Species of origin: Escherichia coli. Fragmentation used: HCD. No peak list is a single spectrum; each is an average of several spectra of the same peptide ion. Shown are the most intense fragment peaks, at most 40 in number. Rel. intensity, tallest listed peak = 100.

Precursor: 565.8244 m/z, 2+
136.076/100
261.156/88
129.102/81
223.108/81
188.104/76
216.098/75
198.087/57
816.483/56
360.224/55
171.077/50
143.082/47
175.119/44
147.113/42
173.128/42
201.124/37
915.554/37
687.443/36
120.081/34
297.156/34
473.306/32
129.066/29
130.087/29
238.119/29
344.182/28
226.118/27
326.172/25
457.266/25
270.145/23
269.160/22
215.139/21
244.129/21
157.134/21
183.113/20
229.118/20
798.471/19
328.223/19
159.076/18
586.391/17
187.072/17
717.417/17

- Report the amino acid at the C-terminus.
  Lysine, K.

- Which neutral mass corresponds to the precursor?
  1129.634 Da, from (m/z − 1.00728) × 2.

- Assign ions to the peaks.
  {"147.11": "y1", "261.16": "y2", "360.22": "y3", "473.31": "y4", "586.39": "y5", "687.44": "y6", "816.48": "y7", "915.55": "y8", "216.10": "b2", "129.10": "y1-18", "130.09": "y1-17", "244.13": "y2-17", "798.47": "y7-18", "198.09": "b2-18", "297.16": "b3-18", "188.10": "a2", "173.13": "internal TV-28", "183.11": "internal TV-18", "201.12": "internal TV", "215.14": "internal TL", "229.12": "internal VE", "326.17": "internal ETL-18", "328.22": "internal TLL", "344.18": "internal ETL", "457.27": "internal ETLL"}

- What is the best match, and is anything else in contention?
  NTVETLLVNK
Match probability: 0.99

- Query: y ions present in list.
  y1, y2, y3, y4, y5, y6, y7 and y8.

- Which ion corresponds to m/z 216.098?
  Peak at m/z 216.098, assigned b2: the first 2 residues (NT), charge 1+.